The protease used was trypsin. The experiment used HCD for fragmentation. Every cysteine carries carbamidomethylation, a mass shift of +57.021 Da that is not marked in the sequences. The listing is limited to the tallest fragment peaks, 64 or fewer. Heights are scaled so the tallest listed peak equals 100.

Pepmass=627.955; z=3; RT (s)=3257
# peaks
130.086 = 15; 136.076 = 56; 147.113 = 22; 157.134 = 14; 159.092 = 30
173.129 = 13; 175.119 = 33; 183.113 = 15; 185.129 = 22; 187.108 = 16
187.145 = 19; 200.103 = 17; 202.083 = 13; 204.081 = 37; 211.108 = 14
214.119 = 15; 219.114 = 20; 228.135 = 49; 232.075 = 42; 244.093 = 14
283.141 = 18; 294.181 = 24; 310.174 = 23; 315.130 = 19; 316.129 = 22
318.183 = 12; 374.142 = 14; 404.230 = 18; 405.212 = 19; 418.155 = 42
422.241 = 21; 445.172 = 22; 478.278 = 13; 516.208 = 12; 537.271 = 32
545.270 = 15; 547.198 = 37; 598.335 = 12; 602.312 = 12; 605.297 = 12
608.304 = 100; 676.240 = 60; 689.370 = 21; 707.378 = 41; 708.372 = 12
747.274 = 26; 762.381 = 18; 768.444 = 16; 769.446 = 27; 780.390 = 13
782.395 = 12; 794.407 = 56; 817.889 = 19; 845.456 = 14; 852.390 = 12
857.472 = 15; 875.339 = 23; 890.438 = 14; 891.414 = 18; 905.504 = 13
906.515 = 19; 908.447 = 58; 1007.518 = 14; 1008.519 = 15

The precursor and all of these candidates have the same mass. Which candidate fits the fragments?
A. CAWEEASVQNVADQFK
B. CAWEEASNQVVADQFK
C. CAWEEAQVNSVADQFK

C

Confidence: 0.99
Assignments:
| m/z | ion |
|---|---|
| 130.086 | y1-NH3 |
| 147.113 | y1 |
| 159.092 | immonium W |
| 187.108 | SV internal |
| 200.103 | AQ internal |
| 202.083 | NS internal |
| 204.081 | a2 |
| 214.119 | VN internal |
| 228.135 | QV internal |
| 232.075 | b2 |
| 244.093 | DQ internal |
| 294.181 | y2 |
| 315.130 | ADQ internal |
| 316.129 | WE internal |
| 404.230 | y3-H2O |
| 405.212 | y3-NH3 |
| 418.155 | b3 |
| 422.241 | y3 |
| 445.172 | WEE internal |
| 516.208 | AWEE internal |
| 537.271 | y4 |
| 547.198 | b4 |
| 608.304 | y5 |
| 676.240 | b5 |
| 689.370 | y6-H2O |
| 707.378 | y6 |
| 747.274 | b6 |
| 794.407 | y7 |
| 875.339 | b7 |
| 890.438 | y8-H2O |
| 891.414 | y8-NH3 |
| 908.447 | y8 |
| 1007.518 | y9 |
| 1008.519 | y9 iso1 |